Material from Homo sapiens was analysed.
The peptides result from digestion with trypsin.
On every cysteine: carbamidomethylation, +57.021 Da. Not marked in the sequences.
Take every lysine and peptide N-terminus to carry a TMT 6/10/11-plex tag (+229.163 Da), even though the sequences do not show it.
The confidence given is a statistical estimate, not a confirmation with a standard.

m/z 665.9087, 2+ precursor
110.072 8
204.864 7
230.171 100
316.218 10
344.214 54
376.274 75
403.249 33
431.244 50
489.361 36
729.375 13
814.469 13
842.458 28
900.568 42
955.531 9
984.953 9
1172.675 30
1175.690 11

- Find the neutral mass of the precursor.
  In daltons, 1329.803, from (m/z − 1.00728) × 2.

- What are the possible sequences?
  NSPNSILK (confidence 0.99)

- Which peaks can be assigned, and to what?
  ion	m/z
y1	376.27
y2	489.36
y6	900.57
b1	344.21
b2	431.24
b5	729.38
b6	842.46
b7	955.53
a1	316.22
a2	403.25
tag ion	230.17

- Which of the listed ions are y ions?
  y1, y2 and y6.

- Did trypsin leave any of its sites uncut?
  None were missed.

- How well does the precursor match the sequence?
  A theoretical m/z of 665.9084 puts the error at +0.5 ppm.

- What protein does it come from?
  Dual specificity protein kinase TTK (TTK, P33981), residues 820 to 827.